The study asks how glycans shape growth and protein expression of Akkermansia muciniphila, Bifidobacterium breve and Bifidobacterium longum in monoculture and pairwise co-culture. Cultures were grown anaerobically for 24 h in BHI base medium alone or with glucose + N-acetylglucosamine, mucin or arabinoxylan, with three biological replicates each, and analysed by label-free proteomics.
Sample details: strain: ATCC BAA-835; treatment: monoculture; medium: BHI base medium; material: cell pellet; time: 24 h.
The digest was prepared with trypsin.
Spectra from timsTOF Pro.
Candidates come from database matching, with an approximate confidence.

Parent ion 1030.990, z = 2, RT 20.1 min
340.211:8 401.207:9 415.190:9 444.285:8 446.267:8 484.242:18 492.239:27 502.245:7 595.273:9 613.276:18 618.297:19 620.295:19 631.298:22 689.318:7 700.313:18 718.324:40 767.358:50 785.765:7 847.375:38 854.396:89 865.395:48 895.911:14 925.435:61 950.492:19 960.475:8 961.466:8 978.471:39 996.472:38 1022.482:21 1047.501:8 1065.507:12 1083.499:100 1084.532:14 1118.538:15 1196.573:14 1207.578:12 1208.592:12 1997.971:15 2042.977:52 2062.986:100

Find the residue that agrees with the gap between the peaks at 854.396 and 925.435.
The match is alanine (A): gap 71.039, residue mass 71.037.

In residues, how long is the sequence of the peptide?
A total of 19 residues.

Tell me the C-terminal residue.
R, that is, arginine.

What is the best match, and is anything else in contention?
ASLETESFISAASFQDTTR
How sure: 0.99
Could also be: none in contention

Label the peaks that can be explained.
y10 at 1083.499; y7 at 854.396; y8 at 925.435; y6 at 767.358; b8 at 865.395; b7 at 718.324; b9 at 978.471; b8-H2O at 847.375; y9 at 996.472; y4 at 492.239; b6 at 631.298; prec-NH3^2+ at 1022.482; y5 at 620.295; b7-H2O at 700.313; b6-H2O at 613.276; b5-H2O at 484.242; b11-H2O at 1118.538; y11 at 1196.573; b10 at 1065.507; b12 iso1 at 1208.592; b12 at 1207.578; b4 at 401.207; b9-H2O at 960.475; b10-H2O at 1047.501; b5 at 502.245